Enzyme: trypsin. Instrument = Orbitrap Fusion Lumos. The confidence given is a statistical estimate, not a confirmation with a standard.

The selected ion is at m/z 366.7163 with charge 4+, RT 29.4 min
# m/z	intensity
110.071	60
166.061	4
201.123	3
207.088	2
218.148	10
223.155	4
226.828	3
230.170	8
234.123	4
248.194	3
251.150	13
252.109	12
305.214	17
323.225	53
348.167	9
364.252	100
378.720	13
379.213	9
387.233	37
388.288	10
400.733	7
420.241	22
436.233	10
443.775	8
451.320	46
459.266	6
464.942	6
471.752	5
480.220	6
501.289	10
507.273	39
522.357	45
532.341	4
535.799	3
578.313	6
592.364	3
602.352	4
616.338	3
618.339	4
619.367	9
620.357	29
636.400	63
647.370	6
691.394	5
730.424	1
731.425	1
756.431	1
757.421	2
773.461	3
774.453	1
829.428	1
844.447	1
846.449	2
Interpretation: [TMTpro]-ASDLHNAK[TMTpro]
Confidence: 99%
Lower-ranked matches: -
Modified residues: a TMTpro tag on the N-terminus and a TMTpro tag on K8
Matched intensity: 55%
Bond coverage: 6 of 7
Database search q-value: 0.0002
Explained peaks:
- y1, 451.32
- y2, 522.36
- y3, 636.40
- y4, 773.46
- y4²⁺, 387.23
- y5²⁺, 443.78
- y6²⁺, 501.29
- y6⁴⁺, 251.15
- b3, 578.31
- b4, 691.39
- b6²⁺, 471.75
- b7²⁺, 507.27
- y4-NH3, 756.43
- y4-NH3²⁺, 378.72
- y7-H2O²⁺, 535.80
- internal-HN, 252.11
- internal-LHNA, 436.23
- internal-DLHN, 480.22
- imm. H, 110.07
- intact tag, 305.21